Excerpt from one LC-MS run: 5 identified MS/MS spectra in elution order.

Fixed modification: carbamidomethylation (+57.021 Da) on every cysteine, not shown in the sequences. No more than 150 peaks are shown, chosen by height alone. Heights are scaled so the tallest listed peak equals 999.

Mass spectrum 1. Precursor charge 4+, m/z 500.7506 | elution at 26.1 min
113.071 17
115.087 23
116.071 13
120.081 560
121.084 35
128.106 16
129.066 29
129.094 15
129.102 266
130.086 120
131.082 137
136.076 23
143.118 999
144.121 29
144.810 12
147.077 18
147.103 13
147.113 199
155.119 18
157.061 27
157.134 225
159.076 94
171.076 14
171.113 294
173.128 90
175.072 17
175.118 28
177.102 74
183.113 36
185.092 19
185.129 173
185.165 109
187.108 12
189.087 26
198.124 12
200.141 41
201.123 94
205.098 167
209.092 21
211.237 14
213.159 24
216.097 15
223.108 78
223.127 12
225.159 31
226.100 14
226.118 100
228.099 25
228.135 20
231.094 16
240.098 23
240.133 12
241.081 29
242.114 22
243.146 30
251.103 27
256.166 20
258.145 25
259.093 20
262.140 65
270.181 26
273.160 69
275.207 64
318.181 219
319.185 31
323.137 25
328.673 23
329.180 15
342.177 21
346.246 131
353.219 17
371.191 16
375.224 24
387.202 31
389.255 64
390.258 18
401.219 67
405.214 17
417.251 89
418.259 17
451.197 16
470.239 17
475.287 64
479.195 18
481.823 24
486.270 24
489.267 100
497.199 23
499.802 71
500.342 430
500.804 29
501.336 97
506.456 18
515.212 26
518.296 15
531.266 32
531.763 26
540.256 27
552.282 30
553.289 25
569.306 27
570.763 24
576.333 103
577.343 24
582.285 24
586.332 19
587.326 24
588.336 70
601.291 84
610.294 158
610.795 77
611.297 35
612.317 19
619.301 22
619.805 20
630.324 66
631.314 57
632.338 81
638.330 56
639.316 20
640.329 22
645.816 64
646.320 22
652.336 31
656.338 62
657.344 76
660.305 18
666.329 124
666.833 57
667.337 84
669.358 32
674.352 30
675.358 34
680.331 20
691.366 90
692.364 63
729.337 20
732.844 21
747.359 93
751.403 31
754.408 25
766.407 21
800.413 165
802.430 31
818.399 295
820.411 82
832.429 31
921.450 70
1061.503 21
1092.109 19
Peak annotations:
  120.081 imm. F
  129.102 y1-H2O
  318.181 b3
  147.113 y1
  205.098 b2
  610.294 y12-H2O++
  346.246 y3
  130.086 y1-NH3
  576.333 y5
  691.366 y6
  417.251 b4
  667.337 precursor+++
  820.411 b9
  610.795 y12-H2O++ M+1
  177.102 a2
  921.450 b10
  275.207 y2
  645.816 y13-H2O++
  475.287 y4
  389.255 a4
  692.364 y6 M+1
  121.084 imm. F M+1
  611.297 y12-H2O++ M+2
  531.266 y10-H2O++
  319.185 b3 M+1
  674.352 b7-H2O
  540.256 y10++
  531.763 y10-H2O++ M+1
  270.181 internal GIV
  582.285 y11-NH3++
  587.326 b6-H2O
  646.320 y13-H2O++ M+1
  619.301 y12++
  1061.503 y10-H2O
  732.844 y15-H2O++
  619.805 y12++ M+1
  390.258 a4 M+1
  418.259 b4 M+1
  216.097 internal SAG
  518.296 b5
  329.180 internal EAK
Best hit: FGIVTSSAGTGTTEDTEAKK (very high)
Precursor mass error: -0.6 ppm | Protein match: SAP domain-containing ribonucleoprotein (SARNP, P82979) | Protein's organism: Homo sapiens | Measured neutral mass: 1998.973 Da

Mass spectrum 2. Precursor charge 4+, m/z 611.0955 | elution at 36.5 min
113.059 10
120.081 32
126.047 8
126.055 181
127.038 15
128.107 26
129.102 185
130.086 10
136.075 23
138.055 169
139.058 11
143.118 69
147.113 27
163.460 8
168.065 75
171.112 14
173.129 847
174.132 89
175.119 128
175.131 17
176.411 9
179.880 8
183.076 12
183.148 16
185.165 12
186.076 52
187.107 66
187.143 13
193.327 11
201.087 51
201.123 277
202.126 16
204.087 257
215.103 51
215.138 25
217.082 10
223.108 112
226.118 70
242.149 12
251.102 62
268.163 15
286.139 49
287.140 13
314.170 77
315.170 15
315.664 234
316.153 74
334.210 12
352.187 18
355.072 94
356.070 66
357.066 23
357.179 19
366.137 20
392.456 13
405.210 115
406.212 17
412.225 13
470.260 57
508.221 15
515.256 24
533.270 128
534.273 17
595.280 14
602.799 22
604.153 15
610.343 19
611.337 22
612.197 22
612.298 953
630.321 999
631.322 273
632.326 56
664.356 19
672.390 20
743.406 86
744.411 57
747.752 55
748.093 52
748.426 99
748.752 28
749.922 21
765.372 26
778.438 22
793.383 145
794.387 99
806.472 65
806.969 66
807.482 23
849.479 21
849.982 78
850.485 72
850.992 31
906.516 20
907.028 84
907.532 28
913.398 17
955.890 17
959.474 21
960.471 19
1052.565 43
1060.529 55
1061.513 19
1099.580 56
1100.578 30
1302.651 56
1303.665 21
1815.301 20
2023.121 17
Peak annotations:
  630.321 y5
  173.129 a2
  201.123 b2
  631.322 y5 M+1
  315.664 y5++
  533.270 y4
  175.119 y1
  405.210 y3
  748.426 y20+++ M+2
  174.132 a2 M+1
  743.406 y6
  849.982 b16++
  314.170 internal VDV
  316.153 b3
  850.485 b16++ M+1
  226.118 internal PQ
  143.118 internal VA-CO
  187.107 internal VD-CO
  744.411 y6 M+1
  632.326 y5 M+2
  747.752 y20+++
  1060.529 y9
  748.093 y20+++ M+1
  215.103 internal VD
  201.087 internal AE
  286.139 internal DVA
  850.992 b16++ M+2
  215.138 internal IT
  515.256 y4-H2O
  959.474 y8
  357.179 internal DVAA
  960.471 y8 M+1
  406.212 y3 M+1
  534.273 y4 M+1
  202.126 b2 M+1
  171.112 internal VA
  187.143 internal IT-CO
  287.140 internal DVA M+1
  183.076 internal AE-H2O
  242.149 internal VAA
  217.082 internal SE
Best hit: TVDVAAEKKVVKITSEIPQTER (high)
Precursor mass error: -0.3 ppm | Protein match: SAP domain-containing ribonucleoprotein (SARNP, P82979) | Protein's organism: Homo sapiens | Measured neutral mass: 2440.353 Da

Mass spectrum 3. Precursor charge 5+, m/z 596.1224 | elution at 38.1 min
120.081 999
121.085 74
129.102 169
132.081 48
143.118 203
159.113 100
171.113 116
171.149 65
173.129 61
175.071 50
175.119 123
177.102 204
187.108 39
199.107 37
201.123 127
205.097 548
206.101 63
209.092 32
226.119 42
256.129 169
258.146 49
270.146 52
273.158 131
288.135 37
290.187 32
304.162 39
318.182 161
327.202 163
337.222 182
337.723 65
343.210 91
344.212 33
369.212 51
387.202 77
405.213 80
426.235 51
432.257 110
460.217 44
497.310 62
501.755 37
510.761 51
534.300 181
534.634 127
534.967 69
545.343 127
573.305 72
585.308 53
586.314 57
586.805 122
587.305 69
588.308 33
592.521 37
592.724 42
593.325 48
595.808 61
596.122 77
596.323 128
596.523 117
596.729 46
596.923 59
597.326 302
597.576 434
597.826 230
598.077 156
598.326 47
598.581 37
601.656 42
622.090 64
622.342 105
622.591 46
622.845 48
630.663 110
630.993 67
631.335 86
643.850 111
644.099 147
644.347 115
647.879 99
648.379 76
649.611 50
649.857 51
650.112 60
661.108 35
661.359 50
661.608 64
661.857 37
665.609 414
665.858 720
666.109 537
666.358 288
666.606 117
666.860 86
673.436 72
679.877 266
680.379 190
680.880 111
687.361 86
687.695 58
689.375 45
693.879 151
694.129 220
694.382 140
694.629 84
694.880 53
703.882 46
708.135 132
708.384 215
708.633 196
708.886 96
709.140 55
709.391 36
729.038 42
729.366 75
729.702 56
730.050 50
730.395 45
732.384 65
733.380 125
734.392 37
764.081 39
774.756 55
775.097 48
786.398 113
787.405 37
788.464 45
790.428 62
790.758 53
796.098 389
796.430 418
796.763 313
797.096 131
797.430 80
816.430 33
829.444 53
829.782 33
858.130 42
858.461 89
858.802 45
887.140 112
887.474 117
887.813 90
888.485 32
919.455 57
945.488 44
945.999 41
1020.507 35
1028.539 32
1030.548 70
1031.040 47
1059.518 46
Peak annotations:
  120.081 imm. F
  205.097 b2
  796.430 y21+++ M+1
  796.098 y21+++
  796.763 y21+++ M+2
  679.877 y11++
  177.102 a2
  143.118 internal GI-CO
  680.379 y11++ M+1
  337.222 y5++
  534.300 y13+++
  327.202 internal PTK
  318.182 b3
  797.096 y21+++ M+3
  596.323 precursor^5 M+1
  534.634 y13+++ M+1
  201.123 internal IS
  545.343 y4
  175.119 y1
  887.474 y24+++ M+1
  596.523 precursor^5 M+2
  171.113 internal GI
  887.140 y24+++
  680.880 y11++ M+2
  432.257 y3
  630.663 y16+++
  622.342 b13-H2O++
  159.113 internal SV-CO
  647.879 y11-CH4SO++
  887.813 y24+++ M+2
  858.461 b17++
  687.361 y18+++
  405.213 b4
  387.202 b4-H2O
  596.122 precursor^5
  648.379 y11-CH4SO++ M+1
  121.085 imm. F M+1
  573.305 b6-H2O
  673.436 y5
  1030.548 y18++
  534.967 y13+++ M+2
  630.993 y16+++ M+1
  337.723 y5++ M+1
  206.101 b2 M+1
  497.310 internal PTKGL
  173.129 internal IS-CO
  687.695 y18+++ M+1
  175.071 internal SS
  258.146 internal KE
  622.845 b13-H2O++ M+1
  596.729 precursor^5 M+3
  788.464 y6
  945.488 y16++
  592.724 precursor-NH3^5
  601.656 y15+++
  858.130 y23+++
  304.162 y2
  187.108 internal SV
  592.521 precursor-H2O^5
  199.107 internal PT
  290.187 a3
Best hit: FGISSVPTKGLSSDNKPM(+15.99)VNLDKLKER (very high)
Precursor mass error: +0.2 ppm | Protein match: SAP domain-containing ribonucleoprotein (SARNP, P82979) | Protein's organism: Homo sapiens | Measured neutral mass: 2975.576 Da

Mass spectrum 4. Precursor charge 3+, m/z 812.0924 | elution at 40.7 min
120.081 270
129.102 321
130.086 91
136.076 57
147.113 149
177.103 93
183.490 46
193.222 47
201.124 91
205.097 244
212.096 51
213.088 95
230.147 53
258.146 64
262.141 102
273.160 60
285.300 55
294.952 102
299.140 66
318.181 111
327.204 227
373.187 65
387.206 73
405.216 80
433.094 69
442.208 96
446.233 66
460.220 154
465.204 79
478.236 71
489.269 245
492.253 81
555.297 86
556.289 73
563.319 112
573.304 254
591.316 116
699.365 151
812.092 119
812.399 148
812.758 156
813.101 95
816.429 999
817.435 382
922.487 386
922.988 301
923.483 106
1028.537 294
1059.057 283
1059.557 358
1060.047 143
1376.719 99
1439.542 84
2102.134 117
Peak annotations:
  816.429 y7
  922.487 y17++
  817.435 y7 M+1
  1059.557 y20++ M+1
  129.102 y1-H2O
  922.988 y17++ M+1
  1059.057 y20++
  120.081 imm. F
  573.304 b6-H2O
  489.269 y4
  205.097 b2
  327.204 internal PTK
  147.113 y1
  812.092 precursor+++
  591.316 b6
  563.319 a6
  318.181 b3
  923.483 y17++ M+2
  262.141 y2
  1376.719 b14
  177.103 a2
  130.086 y1-NH3
  201.124 internal IS
  555.297 internal PMVNL
  492.253 b5
  405.216 b4
  387.206 b4-H2O
  258.146 internal GIS
Best hit: FGISSVPTKGLSSDNKPMVNLDK (high)
Precursor mass error: -0.8 ppm | Protein match: SAP domain-containing ribonucleoprotein (SARNP, P82979) | Protein's organism: Homo sapiens | Measured neutral mass: 2433.255 Da

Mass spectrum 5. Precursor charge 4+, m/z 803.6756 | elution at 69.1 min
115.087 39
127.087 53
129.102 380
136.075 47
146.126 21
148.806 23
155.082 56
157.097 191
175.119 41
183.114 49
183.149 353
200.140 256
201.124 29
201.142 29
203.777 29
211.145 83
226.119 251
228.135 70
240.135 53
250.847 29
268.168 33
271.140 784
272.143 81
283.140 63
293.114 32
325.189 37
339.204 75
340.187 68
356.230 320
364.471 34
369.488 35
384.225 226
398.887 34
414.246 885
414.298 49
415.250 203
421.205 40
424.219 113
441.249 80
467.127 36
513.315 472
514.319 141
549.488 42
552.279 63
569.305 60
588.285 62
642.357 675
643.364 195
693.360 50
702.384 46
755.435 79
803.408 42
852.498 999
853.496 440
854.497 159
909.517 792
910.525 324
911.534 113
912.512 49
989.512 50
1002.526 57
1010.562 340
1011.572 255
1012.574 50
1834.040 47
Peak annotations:
  852.498 y8
  414.246 y4
  909.517 y9
  271.140 b3
  642.357 y6
  513.315 y5
  853.496 y8 M+1
  129.102 a2
  183.149 internal PL-CO
  1010.562 y10
  910.525 y9 M+1
  356.230 a4
  200.140 internal NI-CO
  1011.572 y10 M+1
  226.119 internal PQ
  384.225 b4
  415.250 y4 M+1
  643.364 y6 M+1
  157.097 b2
  854.497 y8 M+2
  514.319 y5 M+1
  424.219 b5-NH3
  911.534 y9 M+2
  211.145 internal PL
  272.143 b3 M+1
  441.249 b5
  755.435 y7
  339.204 internal VPAA
  228.135 internal NI
  340.187 internal PIE
  552.279 b7-NH3
  283.140 internal GPQ
  569.305 b7
  155.082 internal GP
  240.135 internal PAA
  127.087 internal GP-CO
  989.512 b11
  1012.574 y10 M+2
  183.114 internal VT-H2O
  136.075 imm. Y
  175.119 y1
  325.189 internal PQV
  268.168 internal GPI
  293.114 internal YE
  201.124 internal VT
  201.142 internal NI-CO M+1
Best hit: GVNIGGAGSYIYEKPLAEGPQVTGPIEVPAAR as its M+1 isotope (high)
Protein match: Cysteine-rich protein 2 (CRIP2, P52943) | Protein's organism: Homo sapiens | Measured neutral mass: 3210.673 Da (M+1 peak)

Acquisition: Source species: Homo sapiens. Enzyme used for proteolysis: trypsin. Spectra were acquired by HCD fragmentation.